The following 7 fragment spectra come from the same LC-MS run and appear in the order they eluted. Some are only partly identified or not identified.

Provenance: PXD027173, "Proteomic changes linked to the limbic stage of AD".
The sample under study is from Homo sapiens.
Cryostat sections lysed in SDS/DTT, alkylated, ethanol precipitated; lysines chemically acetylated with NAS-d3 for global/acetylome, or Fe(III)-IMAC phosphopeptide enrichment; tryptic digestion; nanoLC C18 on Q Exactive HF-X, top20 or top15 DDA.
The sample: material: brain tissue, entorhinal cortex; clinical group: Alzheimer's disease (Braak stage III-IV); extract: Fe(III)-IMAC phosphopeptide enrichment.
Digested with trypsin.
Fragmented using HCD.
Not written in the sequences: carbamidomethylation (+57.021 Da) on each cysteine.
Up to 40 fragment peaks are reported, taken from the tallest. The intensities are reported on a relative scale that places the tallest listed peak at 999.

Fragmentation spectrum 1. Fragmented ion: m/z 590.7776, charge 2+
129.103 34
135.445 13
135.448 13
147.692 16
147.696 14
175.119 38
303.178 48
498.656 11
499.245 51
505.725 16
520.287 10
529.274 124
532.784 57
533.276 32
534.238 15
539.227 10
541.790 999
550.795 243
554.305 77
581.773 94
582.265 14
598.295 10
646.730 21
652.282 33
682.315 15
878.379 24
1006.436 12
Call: LGSARS(+79.97)PEGAR, strong, 95%
Molecular formula: C44H78N17O19P | Calculated monoisotopic mass: 1179.5398 Da | Organism: Homo sapiens
Marked peaks:
175.119: y1
303.178: y3
529.274: y5
505.725: y9^2
534.238: y10^2
652.282: b6
878.379: b8
1006.436: b10
598.295: y6-H3PO4
554.305: b6-H3PO4
541.790: parent-H3PO4^2
581.773: parent-H2O^2
582.265: parent-NH3^2

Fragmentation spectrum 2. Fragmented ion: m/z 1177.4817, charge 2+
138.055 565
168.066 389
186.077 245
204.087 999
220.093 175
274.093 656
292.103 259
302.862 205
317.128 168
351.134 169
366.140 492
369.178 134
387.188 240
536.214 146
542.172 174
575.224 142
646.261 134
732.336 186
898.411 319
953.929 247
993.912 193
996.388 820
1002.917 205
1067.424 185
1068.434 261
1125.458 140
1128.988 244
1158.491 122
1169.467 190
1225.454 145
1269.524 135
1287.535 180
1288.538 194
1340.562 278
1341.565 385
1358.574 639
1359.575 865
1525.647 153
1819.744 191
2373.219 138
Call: EKEPAEGNESSEAPS(+79.97)PVNAMNS, strong, 90%
Molecular formula: C91H145N26O43PS | Calculated monoisotopic mass: 2352.9417 Da | Organism: Homo sapiens
Marked peaks:
220.093: y2
351.134: y3
536.214: y5
732.336: y7
996.388: y9
1067.424: y10
387.188: b3
1158.491: b11
1287.535: b12
1358.574: b13
898.411: y9-H3PO4
369.178: b3-H2O
1269.524: b12-H2O
1340.562: b13-H2O
993.912: b19-NH3^2
317.128: int NAM
575.224: int PS(+79.97)PVN
646.261: int PS(+79.97)PVNA
1288.538: b12 isotope
1341.565: b13-H2O isotope
1359.575: b13 isotope

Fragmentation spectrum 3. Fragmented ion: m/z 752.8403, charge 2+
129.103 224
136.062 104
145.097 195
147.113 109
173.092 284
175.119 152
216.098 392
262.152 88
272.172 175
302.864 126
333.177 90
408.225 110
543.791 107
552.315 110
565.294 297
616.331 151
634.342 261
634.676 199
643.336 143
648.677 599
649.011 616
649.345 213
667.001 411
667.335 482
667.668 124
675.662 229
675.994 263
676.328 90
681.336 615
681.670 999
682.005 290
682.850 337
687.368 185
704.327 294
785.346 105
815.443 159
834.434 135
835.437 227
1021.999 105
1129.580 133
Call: TAEN(+0.98)FRALS(+79.97)TGEK, very weak, 35%; TAENFRALS(+79.97)TGEK selected as M+1, very weak, 15%; TAENFRALST(+79.97)GEK selected as M+1, very weak, 10%
Marked peaks (best match):
147.113: y1
333.177: y3
785.346: y7
173.092: b2
129.103: y1-H2O
616.331: y6-H3PO4
687.368: y7-H3PO4
145.097: a2

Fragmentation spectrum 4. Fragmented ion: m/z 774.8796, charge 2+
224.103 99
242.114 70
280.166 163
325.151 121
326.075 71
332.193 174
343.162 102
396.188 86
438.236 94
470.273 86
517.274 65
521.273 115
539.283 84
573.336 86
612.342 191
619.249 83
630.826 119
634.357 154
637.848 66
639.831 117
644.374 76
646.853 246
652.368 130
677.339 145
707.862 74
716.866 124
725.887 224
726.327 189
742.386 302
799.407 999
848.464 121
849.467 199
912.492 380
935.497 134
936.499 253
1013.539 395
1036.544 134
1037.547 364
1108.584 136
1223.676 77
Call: TGS(+79.97)PLTIGPGASSPAR, strong, 95%
Molecular formula: C62H106N19O25P | Calculated monoisotopic mass: 1547.7345 Da
Marked peaks:
517.274: y5
742.386: y8
799.407: y9
912.492: y10
1013.539: y11
1223.676: y13
612.342: y13^2
326.075: b3
646.853: y14-H3PO4^2
325.151: b4-H3PO4
438.236: b5-H3PO4
539.283: b6-H3PO4
619.249: b6-H2O
652.368: b7-H3PO4
725.887: parent-H3PO4^2
343.162: int ASSP

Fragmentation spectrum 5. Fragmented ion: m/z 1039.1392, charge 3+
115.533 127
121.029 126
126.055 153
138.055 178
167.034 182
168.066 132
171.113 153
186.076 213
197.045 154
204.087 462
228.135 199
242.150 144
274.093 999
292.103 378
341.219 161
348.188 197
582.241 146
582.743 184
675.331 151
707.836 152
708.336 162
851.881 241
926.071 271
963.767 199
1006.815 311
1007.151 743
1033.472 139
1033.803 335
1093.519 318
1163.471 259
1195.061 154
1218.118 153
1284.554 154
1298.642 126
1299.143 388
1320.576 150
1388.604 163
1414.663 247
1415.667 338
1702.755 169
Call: NLLHADSN(+0.98)GYTNLPDVVQPSHS(+79.97)PTENSK, weak, 50%; NLLHADSNGYTN(+0.98)LPDVVQPSHS(+79.97)PTENSK, very weak, 5%
Marked peaks (best match):
348.188: y3
675.331: y6
1163.471: y10
582.241: y10^2
228.135: b2
341.219: b3
1414.663: b13
707.836: b13^2
1284.554: b12-NH3
1033.472: parent-NH3^3
582.743: y10^2 isotope
708.336: b13^2 isotope
1033.803: parent-NH3^3 isotope
1415.667: b13 isotope

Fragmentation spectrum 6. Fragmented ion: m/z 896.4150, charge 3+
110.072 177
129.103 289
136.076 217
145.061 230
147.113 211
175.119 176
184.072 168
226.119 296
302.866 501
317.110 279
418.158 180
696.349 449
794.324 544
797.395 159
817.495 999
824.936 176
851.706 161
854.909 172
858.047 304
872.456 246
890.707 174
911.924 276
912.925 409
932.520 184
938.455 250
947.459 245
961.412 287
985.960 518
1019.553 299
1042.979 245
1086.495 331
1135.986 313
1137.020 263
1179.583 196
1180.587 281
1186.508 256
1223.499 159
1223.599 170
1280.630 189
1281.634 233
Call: YNS(+79.97)HLVPEDGTLTCSDPGIYVLR selected as M+1, strong, 90%
Molecular formula: C114H177N30O41PS | Calculated monoisotopic mass: 2685.2146 Da | Organism: Homo sapiens
Marked peaks:
175.119: y1
817.495: y7
932.520: y8
1019.553: y9
1179.583: y10
1280.630: y11
794.324: b6
696.349: b6-H3PO4
110.072: Imm-H
136.076: Imm-Y
1180.587: y10 isotope
1281.634: y11 isotope

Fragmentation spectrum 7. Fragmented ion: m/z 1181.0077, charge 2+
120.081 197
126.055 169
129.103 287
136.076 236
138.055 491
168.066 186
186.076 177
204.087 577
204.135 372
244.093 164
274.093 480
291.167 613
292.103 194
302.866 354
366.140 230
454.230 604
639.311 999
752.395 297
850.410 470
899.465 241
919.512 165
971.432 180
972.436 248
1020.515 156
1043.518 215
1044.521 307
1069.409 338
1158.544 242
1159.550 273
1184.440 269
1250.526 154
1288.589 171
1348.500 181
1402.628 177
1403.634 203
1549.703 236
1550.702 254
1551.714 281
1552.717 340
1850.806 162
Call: FSEDTLSS(+79.97)YTEAVSSQEMLR selected as M+1, very weak, 15%; FSEDTLSSY(+79.97)TEAVSSQEMLR selected as M+1, very weak, 15%; FSEDTLS(+79.97)SYTEAVSSQEMLR selected as M+1, very weak, 10%; FSEDTLSSYT(+79.97)EAVSSQEMLR selected as M+1, very weak, 10%
The doubt is over which residue is modified.
Marked peaks (best match):
850.410: y7
1020.515: y9
120.081: Imm-F
136.076: Imm-Y